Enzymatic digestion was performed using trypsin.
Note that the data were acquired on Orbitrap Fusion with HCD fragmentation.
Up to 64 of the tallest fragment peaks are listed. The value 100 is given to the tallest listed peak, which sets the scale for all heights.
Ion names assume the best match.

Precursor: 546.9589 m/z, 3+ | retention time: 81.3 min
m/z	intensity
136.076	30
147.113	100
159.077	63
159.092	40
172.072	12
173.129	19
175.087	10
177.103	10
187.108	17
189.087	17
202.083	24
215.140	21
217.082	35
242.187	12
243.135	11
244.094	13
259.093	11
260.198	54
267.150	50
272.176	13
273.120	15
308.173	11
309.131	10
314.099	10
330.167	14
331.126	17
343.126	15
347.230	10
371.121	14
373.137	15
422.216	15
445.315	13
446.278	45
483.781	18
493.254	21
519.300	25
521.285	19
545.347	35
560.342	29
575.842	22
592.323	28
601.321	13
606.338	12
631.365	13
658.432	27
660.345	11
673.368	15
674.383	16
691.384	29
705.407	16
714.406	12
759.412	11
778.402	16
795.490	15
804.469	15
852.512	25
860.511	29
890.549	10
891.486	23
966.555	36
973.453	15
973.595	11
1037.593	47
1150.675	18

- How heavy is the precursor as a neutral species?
  Using (m/z − 1.00728) × 3, the mass is 1637.855 Da.

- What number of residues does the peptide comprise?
  The peptide has 15 residues.

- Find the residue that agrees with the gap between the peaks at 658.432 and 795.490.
  The gap comes to 137.058. The residue that fits is histidine (H), residue mass 137.059.

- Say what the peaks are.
  147.113 y1 +K; 260.198 y2 +L; 446.278 y3 +W; 545.347 y4 +V; 658.432 y5 +L; 795.490 y6 +H; 852.512 y7 +G; 966.555 y8 +N; 483.781 y8(2+); 1037.593 y9 +A; 519.300 y9(2+); 1150.675 y10 +L; 575.842 y10(2+); 159.077 b2 +TG; 273.120 b3 +N; 242.187 y2-H2O; 343.126 b4-NH3; 172.072 int. GN; 189.087 int. SE-CO; 202.083 int. NS; 215.140 int. EL-CO; 217.082 int. SE; 243.135 int. EL; 308.173 int. GHL; 309.131 int. NGH; 330.167 int. SEL; 331.126 int. NSE; 422.216 int. NGHL; 159.092 W immonium

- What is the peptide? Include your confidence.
  * TGNSELANGHLVWLK (confidence 0.99)

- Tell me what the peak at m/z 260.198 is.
  The peak at m/z 260.198 is assigned to y2, which represents the last 2 residues (LK), charge 1+.